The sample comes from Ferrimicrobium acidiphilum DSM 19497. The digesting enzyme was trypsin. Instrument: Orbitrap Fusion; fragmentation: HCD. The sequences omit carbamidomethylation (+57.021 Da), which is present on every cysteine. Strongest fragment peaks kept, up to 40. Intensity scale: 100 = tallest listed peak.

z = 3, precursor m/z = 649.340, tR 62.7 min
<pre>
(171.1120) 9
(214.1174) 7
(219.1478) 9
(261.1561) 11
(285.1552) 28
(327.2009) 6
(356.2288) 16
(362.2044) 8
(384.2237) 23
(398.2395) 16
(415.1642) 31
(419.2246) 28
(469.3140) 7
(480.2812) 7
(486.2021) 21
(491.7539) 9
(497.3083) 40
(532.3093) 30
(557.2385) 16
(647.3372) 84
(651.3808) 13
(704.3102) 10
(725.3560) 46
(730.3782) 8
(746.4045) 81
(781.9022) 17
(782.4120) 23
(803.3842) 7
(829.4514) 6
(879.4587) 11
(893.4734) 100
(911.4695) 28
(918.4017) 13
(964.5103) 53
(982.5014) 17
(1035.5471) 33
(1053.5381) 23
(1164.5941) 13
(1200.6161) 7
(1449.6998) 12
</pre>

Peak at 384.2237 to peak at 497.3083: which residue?
Delta = 113.0846; match: leucine or isoleucine (L/I) (residue mass 113.0841).

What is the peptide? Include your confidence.
VANVLPGMEAAFVDIGTNK [near certain, 99%]

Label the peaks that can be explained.
171.1120 (b2), 214.1174 (internal NV), 261.1561 (y2), 285.1552 (b3), 327.2009 (internal NVL), 356.2288 (a4), 362.2044 (y3), 384.2237 (b4), 398.2395 (internal ANVL), 415.1642 (internal PGME), 419.2246 (y4), 469.3140 (a5), 480.2812 (b5-NH3), 486.2021 (internal PGMEA), 497.3083 (b5), 532.3093 (y5), 557.2385 (internal PGMEAA), 647.3372 (y6), 651.3808 (b7), 725.3560 (y14++), 746.4045 (y7), 781.9022 (y15++), 879.4587 (y17-H2O++), 893.4734 (y8), 911.4695 (b9), 964.5103 (y9), 982.5014 (b10), 1035.5471 (y10), 1053.5381 (b11), 1164.5941 (y11), 1200.6161 (b12), 1449.6998 (y14)

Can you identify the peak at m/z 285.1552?
m/z 285.1552 corresponds to b3, i.e. the first 3 residues (VAN), charge 1+.

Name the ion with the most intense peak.
m/z 893.4734, ion y8, the last 8 residues (FVDIGTNK), charge 1+.